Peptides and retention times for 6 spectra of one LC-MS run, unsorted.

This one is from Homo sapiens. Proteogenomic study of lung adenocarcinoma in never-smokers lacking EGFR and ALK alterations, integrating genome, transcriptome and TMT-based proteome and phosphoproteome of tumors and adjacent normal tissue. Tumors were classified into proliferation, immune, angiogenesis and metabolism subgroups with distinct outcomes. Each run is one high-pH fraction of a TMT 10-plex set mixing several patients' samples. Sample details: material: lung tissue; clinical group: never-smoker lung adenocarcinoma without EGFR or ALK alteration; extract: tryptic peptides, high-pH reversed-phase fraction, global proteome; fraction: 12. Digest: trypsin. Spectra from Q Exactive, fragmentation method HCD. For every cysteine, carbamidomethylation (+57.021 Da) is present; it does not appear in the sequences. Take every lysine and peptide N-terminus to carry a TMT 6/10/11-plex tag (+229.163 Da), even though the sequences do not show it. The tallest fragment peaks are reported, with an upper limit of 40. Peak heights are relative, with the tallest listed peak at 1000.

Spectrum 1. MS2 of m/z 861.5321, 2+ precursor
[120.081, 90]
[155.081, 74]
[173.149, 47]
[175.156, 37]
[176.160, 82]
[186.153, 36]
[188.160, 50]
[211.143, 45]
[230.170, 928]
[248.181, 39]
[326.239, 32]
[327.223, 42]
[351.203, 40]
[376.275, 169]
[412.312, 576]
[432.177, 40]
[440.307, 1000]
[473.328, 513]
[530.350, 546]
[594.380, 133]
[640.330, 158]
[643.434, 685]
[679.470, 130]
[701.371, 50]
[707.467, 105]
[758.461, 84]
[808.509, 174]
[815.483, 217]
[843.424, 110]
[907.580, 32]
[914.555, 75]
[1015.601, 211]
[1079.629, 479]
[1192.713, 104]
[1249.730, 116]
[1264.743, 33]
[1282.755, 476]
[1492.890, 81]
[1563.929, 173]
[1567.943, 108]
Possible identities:
1) PLPGITVGDIGPK (99%)
Labelled peaks:
[120.081, 90] <unassigned>
[155.081, 74] <PG internal>
[173.149, 47] <unassigned>
[175.156, 37] <unassigned>
[176.160, 82] <unassigned>
[186.153, 36] <unassigned>
[188.160, 50] <unassigned>
[211.143, 45] <LP internal>
[230.170, 928] <tag ion>
[248.181, 39] <unassigned>
[326.239, 32] <unassigned>
[327.223, 42] <b_1>
[351.203, 40] <unassigned>
[376.275, 169] <y_1>
[412.312, 576] <a_2>
[432.177, 40] <unassigned>
[440.307, 1000] <b_2>
[473.328, 513] <y_2>
[530.350, 546] <y_3>
[594.380, 133] <b_4>
[640.330, 158] <unassigned>
[643.434, 685] <y_4>
[679.470, 130] <a_5>
[701.371, 50] <unassigned>
[707.467, 105] <b_5>
[758.461, 84] <y_5>
[808.509, 174] <b_6>
[815.483, 217] <y_6>
[843.424, 110] <unassigned>
[907.580, 32] <b_7>
[914.555, 75] <y_7>
[1015.601, 211] <y_8>
[1079.629, 479] <b_9>
[1192.713, 104] <b_10>
[1249.730, 116] <b_11>
[1264.743, 33] <y_11-H2O>
[1282.755, 476] <y_11>
[1492.890, 81] <unassigned>
[1563.929, 173] <unassigned>
[1567.943, 108] <unassigned>
tR = 150.2 min

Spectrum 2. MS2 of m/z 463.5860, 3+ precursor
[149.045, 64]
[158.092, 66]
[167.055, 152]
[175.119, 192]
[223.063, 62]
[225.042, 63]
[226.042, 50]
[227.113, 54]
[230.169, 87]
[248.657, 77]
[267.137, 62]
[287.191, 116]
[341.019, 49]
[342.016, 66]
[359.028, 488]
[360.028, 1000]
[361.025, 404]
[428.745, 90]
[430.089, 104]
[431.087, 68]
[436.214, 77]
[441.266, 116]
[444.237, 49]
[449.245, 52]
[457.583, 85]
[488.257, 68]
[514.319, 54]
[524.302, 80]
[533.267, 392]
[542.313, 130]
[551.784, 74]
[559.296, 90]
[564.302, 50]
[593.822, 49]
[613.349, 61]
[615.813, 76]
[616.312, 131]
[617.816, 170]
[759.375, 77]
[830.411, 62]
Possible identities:
1) GPGTASRPSSSR (99%)
Labelled peaks:
[149.045, 64] <unassigned>
[158.092, 66] <y_1-NH3>
[167.055, 152] <unassigned>
[175.119, 192] <y_1>
[223.063, 62] <unassigned>
[225.042, 63] <unassigned>
[226.042, 50] <unassigned>
[227.113, 54] <unassigned>
[230.169, 87] <tag ion>
[248.657, 77] <unassigned>
[267.137, 62] <y_5++>
[287.191, 116] <b_1>
[341.019, 49] <unassigned>
[342.016, 66] <unassigned>
[359.028, 488] <unassigned>
[360.028, 1000] <unassigned>
[361.025, 404] <unassigned>
[428.745, 90] <b_7++>
[430.089, 104] <unassigned>
[431.087, 68] <unassigned>
[436.214, 77] <y_4>
[441.266, 116] <b_3>
[444.237, 49] <unassigned>
[449.245, 52] <unassigned>
[457.583, 85] <precursor-H2O+++>
[488.257, 68] <unassigned>
[514.319, 54] <a_4>
[524.302, 80] <b_4-H2O>
[533.267, 392] <y_5>
[542.313, 130] <b_4>
[551.784, 74] <y_11++>
[559.296, 90] <unassigned>
[564.302, 50] <b_10++>
[593.822, 49] <unassigned>
[613.349, 61] <b_5>
[615.813, 76] <unassigned>
[616.312, 131] <unassigned>
[617.816, 170] <unassigned>
[759.375, 77] <y_7-NH3>
[830.411, 62] <y_8-NH3>
tR = 38.4 min

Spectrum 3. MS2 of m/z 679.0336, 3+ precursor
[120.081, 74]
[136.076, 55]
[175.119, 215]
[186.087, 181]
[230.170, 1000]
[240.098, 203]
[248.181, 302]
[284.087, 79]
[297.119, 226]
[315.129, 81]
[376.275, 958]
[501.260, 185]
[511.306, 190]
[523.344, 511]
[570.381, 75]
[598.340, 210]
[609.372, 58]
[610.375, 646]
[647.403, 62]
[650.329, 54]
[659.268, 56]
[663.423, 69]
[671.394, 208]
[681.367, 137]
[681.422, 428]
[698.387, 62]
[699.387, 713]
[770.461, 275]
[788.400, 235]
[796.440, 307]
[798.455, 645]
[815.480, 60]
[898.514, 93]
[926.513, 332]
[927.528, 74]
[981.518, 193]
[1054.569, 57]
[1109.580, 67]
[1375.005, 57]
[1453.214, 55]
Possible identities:
1) PPSSTVQQGQDASFK (99%)
Labelled peaks:
[120.081, 74] <imm F>
[136.076, 55] <unassigned>
[175.119, 215] <unassigned>
[186.087, 181] <QG internal>
[230.170, 1000] <tag ion>
[240.098, 203] <unassigned>
[248.181, 302] <unassigned>
[284.087, 79] <unassigned>
[297.119, 226] <unassigned>
[315.129, 81] <QDA internal>
[376.275, 958] <y_1>
[501.260, 185] <unassigned>
[511.306, 190] <b_3>
[523.344, 511] <y_2>
[570.381, 75] <unassigned>
[598.340, 210] <b_4>
[609.372, 58] <unassigned>
[610.375, 646] <y_3>
[647.403, 62] <unassigned>
[650.329, 54] <unassigned>
[659.268, 56] <unassigned>
[663.423, 69] <unassigned>
[671.394, 208] <a_5>
[681.367, 137] <unassigned>
[681.422, 428] <unassigned>
[698.387, 62] <unassigned>
[699.387, 713] <b_5>
[770.461, 275] <a_6>
[788.400, 235] <unassigned>
[796.440, 307] <y_5>
[798.455, 645] <b_6>
[815.480, 60] <unassigned>
[898.514, 93] <a_7>
[926.513, 332] <b_7>
[927.528, 74] <unassigned>
[981.518, 193] <y_7>
[1054.569, 57] <b_8>
[1109.580, 67] <y_8>
[1375.005, 57] <unassigned>
[1453.214, 55] <unassigned>
tR = 99.6 min

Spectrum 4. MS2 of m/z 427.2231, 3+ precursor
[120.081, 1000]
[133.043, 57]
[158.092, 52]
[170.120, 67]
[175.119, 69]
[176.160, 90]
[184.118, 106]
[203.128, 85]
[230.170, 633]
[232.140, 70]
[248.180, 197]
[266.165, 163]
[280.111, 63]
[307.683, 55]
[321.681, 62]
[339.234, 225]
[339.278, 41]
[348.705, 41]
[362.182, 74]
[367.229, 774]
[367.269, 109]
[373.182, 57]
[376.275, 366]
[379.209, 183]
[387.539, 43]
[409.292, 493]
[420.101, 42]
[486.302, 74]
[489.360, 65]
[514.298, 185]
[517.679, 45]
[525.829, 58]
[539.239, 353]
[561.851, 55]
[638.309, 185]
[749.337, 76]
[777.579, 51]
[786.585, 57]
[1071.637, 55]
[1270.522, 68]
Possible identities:
1) HFQVCFGR (99%)
Labelled peaks:
[120.081, 1000] <imm F>
[133.043, 57] <imm C(cam)>
[158.092, 52] <y_1-NH3>
[170.120, 67] <unassigned>
[175.119, 69] <y_1>
[176.160, 90] <unassigned>
[184.118, 106] <b_1++>
[203.128, 85] <unassigned>
[230.170, 633] <tag ion>
[232.140, 70] <y_2>
[248.180, 197] <unassigned>
[266.165, 163] <unassigned>
[280.111, 63] <unassigned>
[307.683, 55] <unassigned>
[321.681, 62] <b_3++>
[339.234, 225] <a_1>
[339.278, 41] <unassigned>
[348.705, 41] <unassigned>
[362.182, 74] <y_3-NH3>
[367.229, 774] <b_1>
[367.269, 109] <unassigned>
[373.182, 57] <unassigned>
[376.275, 366] <unassigned>
[379.209, 183] <y_3>
[387.539, 43] <unassigned>
[409.292, 493] <unassigned>
[420.101, 42] <unassigned>
[486.302, 74] <a_2>
[489.360, 65] <unassigned>
[514.298, 185] <b_2>
[517.679, 45] <unassigned>
[525.829, 58] <unassigned>
[539.239, 353] <y_4>
[561.851, 55] <unassigned>
[638.309, 185] <y_5>
[749.337, 76] <y_6-NH3>
[777.579, 51] <unassigned>
[786.585, 57] <unassigned>
[1071.637, 55] <unassigned>
[1270.522, 68] <unassigned>
tR = 99.6 min

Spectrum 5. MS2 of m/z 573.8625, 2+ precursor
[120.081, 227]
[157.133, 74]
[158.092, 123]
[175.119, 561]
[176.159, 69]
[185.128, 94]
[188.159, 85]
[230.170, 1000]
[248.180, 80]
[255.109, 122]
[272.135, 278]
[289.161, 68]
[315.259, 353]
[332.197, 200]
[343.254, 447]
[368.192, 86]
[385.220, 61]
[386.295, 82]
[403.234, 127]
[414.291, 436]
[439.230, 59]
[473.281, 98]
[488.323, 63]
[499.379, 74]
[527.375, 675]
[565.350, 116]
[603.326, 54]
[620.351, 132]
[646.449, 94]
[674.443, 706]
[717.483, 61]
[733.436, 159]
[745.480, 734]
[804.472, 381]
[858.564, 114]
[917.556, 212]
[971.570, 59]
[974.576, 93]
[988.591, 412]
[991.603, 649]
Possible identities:
1) LALFALNR (99%)
Labelled peaks:
[120.081, 227] <imm F>
[157.133, 74] <AL-CO internal>
[158.092, 123] <y_1-NH3>
[175.119, 561] <y_1>
[176.159, 69] <unassigned>
[185.128, 94] <AL internal>
[188.159, 85] <unassigned>
[230.170, 1000] <tag ion>
[248.180, 80] <unassigned>
[255.109, 122] <unassigned>
[272.135, 278] <y_2-NH3>
[289.161, 68] <y_2>
[315.259, 353] <a_1>
[332.197, 200] <ALF internal>
[343.254, 447] <b_1>
[368.192, 86] <unassigned>
[385.220, 61] <y_3-NH3>
[386.295, 82] <a_2>
[403.234, 127] <ALFA internal>
[414.291, 436] <b_2>
[439.230, 59] <unassigned>
[473.281, 98] <y_4>
[488.323, 63] <unassigned>
[499.379, 74] <a_3>
[527.375, 675] <b_3>
[565.350, 116] <precursor-NH3++>
[603.326, 54] <y_5-NH3>
[620.351, 132] <y_5>
[646.449, 94] <a_4>
[674.443, 706] <b_4>
[717.483, 61] <a_5>
[733.436, 159] <y_6>
[745.480, 734] <b_5>
[804.472, 381] <y_7>
[858.564, 114] <b_6>
[917.556, 212] <unassigned>
[971.570, 59] <unassigned>
[974.576, 93] <unassigned>
[988.591, 412] <unassigned>
[991.603, 649] <unassigned>
tR = 153.1 min

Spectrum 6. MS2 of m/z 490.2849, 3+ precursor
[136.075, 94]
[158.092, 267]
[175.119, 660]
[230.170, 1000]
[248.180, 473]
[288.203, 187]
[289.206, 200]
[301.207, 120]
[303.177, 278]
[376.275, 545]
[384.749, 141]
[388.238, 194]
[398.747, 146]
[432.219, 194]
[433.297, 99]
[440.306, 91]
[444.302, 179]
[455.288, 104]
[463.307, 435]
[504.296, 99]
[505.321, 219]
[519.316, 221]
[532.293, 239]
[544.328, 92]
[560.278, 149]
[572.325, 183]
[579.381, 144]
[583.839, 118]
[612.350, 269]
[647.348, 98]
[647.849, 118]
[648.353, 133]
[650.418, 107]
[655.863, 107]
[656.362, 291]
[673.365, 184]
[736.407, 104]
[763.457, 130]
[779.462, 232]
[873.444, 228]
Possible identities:
1) PLRAELQEGAR (99%)
Labelled peaks:
[136.075, 94] <unassigned>
[158.092, 267] <y_1-NH3>
[175.119, 660] <y_1>
[230.170, 1000] <tag ion>
[248.180, 473] <unassigned>
[288.203, 187] <unassigned>
[289.206, 200] <unassigned>
[301.207, 120] <unassigned>
[303.177, 278] <y_3>
[376.275, 545] <unassigned>
[384.749, 141] <unassigned>
[388.238, 194] <unassigned>
[398.747, 146] <b_5++>
[432.219, 194] <y_4>
[433.297, 99] <unassigned>
[440.306, 91] <b_2>
[444.302, 179] <unassigned>
[455.288, 104] <b_6++>
[463.307, 435] <unassigned>
[504.296, 99] <unassigned>
[505.321, 219] <unassigned>
[519.316, 221] <b_7++>
[532.293, 239] <unassigned>
[544.328, 92] <unassigned>
[560.278, 149] <y_5>
[572.325, 183] <unassigned>
[579.381, 144] <b_3-NH3>
[583.839, 118] <b_8++>
[612.350, 269] <b_9++>
[647.348, 98] <unassigned>
[647.849, 118] <unassigned>
[648.353, 133] <unassigned>
[650.418, 107] <b_4-NH3>
[655.863, 107] <unassigned>
[656.362, 291] <unassigned>
[673.365, 184] <y_6>
[736.407, 104] <unassigned>
[763.457, 130] <unassigned>
[779.462, 232] <b_5-NH3>
[873.444, 228] <y_8>
tR = 82.5 min